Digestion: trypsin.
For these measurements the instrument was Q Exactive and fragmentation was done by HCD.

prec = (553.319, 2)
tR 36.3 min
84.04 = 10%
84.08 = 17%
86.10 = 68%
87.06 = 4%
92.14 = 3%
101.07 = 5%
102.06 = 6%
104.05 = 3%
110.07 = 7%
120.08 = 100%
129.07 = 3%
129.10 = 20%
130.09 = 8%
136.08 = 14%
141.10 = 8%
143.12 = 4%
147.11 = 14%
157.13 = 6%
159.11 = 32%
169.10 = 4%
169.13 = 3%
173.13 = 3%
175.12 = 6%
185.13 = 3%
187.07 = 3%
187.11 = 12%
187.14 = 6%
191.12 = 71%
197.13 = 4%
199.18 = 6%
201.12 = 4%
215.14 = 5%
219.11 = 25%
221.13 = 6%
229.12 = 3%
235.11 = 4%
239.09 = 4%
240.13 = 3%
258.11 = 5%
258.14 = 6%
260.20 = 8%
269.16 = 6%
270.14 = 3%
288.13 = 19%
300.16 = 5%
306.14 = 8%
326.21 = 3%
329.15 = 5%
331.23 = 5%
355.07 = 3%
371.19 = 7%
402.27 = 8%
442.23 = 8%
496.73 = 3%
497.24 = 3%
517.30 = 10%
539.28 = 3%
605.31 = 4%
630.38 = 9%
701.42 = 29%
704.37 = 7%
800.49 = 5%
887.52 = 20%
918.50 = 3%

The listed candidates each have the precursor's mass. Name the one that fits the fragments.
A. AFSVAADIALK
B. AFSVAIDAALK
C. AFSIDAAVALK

Candidate B. Matching b and y ions: 9 for A, 11 for B and 7 for C.

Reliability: firm
Annotated peaks: 120.08 = imm F, 191.12 = a2, 86.10 = imm L/I, 159.11 = int SV-28, 701.42 = y7, 219.11 = b2, 129.10 = y1-18, 887.52 = y9, 288.13 = b3-18, 84.08 = imm K-17, 147.11 = y1, 187.11 = int SV, 517.30 = y5, 630.38 = y6, 402.27 = y4, 260.20 = y2, 306.14 = b3, 130.09 = y1-17, 371.19 = int AIDA, 157.13 = int AI-28, 258.14 = int SVA, 800.49 = y8, 300.16 = int AID, 331.23 = y3, 258.11 = int DAA, 169.10 = int SV-18, 235.11 = int FS, 201.12 = int ID-28, 240.13 = int SVA-18, 229.12 = int ID, 185.13 = int AI, 187.07 = int DA